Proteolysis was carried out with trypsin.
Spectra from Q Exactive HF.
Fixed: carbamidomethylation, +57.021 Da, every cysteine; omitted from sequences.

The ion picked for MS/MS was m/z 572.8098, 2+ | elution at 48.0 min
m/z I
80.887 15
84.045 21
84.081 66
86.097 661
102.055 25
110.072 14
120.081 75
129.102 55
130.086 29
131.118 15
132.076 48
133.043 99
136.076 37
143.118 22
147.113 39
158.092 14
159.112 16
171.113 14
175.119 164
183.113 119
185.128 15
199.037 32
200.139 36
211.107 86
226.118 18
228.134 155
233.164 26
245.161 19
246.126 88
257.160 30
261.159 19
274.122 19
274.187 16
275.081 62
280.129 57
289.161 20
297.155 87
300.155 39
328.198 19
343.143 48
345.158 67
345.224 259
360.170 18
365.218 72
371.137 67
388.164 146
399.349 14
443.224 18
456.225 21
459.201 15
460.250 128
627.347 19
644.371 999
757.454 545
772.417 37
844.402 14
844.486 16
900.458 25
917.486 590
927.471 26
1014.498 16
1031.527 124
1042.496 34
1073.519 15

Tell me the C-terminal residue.
Arginine (R).

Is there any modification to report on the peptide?
No, there is none to report.

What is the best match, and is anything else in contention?
LNCLALDAVR
Confidence: almost certain, 99%

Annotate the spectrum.
mz,ion
86.097,immonium L/I
133.043,immonium C(cam)
143.118,internal AV-CO
158.092,y1-NH3
171.113,internal AV
175.119,y1
185.128,internal LA
200.139,a2
211.107,b2-NH3
228.134,b2
246.126,internal CL-CO
257.160,y2-NH3
274.122,internal CL
274.187,y2
275.081,internal NC
300.155,internal ALD
328.198,y3-NH3
345.158,internal CLA
345.224,y3
360.170,a3
371.137,b3-NH3
388.164,b3
443.224,y4-NH3
459.201,internal NCLA
460.250,y4
627.347,y6-NH3
644.371,y6
757.454,y7
900.458,y8-NH3
917.486,y8
1014.498,y9-NH3
1031.527,y9

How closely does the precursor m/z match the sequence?
The theoretical value, m/z 572.8108, yields a relative error of -1.7 ppm.